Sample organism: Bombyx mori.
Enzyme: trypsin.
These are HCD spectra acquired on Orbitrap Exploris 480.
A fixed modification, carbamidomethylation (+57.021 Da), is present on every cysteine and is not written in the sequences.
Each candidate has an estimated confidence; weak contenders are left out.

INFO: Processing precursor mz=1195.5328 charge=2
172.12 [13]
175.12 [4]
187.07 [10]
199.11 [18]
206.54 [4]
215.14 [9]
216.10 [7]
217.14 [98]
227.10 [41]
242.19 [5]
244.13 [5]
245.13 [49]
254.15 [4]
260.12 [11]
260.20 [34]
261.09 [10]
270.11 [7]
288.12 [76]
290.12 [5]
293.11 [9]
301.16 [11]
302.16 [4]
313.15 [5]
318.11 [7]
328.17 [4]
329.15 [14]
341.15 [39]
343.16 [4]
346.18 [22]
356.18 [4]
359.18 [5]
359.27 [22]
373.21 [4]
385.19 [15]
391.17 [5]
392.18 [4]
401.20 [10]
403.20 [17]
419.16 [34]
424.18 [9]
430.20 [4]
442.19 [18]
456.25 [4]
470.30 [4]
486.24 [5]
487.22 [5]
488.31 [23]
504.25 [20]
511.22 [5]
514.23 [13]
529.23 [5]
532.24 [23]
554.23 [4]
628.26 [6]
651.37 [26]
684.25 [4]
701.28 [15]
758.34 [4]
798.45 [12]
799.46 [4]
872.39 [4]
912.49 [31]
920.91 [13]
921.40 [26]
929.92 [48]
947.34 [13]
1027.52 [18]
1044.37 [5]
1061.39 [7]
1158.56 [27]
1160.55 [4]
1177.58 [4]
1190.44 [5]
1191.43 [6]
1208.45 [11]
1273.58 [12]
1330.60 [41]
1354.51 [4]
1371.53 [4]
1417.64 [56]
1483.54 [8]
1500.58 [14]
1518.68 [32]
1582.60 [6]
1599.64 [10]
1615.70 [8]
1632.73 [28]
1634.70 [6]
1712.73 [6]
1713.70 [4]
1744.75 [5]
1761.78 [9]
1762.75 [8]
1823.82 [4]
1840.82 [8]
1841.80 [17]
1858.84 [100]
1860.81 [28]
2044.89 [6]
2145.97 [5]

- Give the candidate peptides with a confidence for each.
  MITGEPENTSGDMDNFYEVLK
P(correct): 0.99

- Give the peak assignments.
  187.07: int. GE
199.11: int. EP-CO
215.14: int. IT
216.10: int. NT
217.14: a2
227.10: int. EP
242.19: y2-H2O
245.13: b2
260.20: y2
270.11: int. TGE-H2O
288.12: int. TGE
293.11: int. YE
328.17: b3-H2O
341.15: int. PEN
346.18: b3
359.27: y3
385.19: b4-H2O
392.18: int. YEV
401.20: int. ITGE
403.20: b4
442.19: int. PENT
470.30: y4-H2O
488.31: y4
504.25: a5
514.23: b5-H2O
529.23: int. PENTS
532.24: b5
554.23: int. NFYE
651.37: y5
758.34: b7
798.45: y6
872.39: b8
912.49: y7
920.91: y16-H2O 2+
921.40: y16-NH3 2+
929.92: y16 2+
1027.52: y8
1158.56: y9
1273.58: y10
1330.60: y11
1417.64: y12
1518.68: y13
1615.70: y14-NH3
1632.73: y14
1744.75: y15-NH3
1761.78: y15
1840.82: y16-H2O
1841.80: y16-NH3
1858.84: y16
2044.89: y18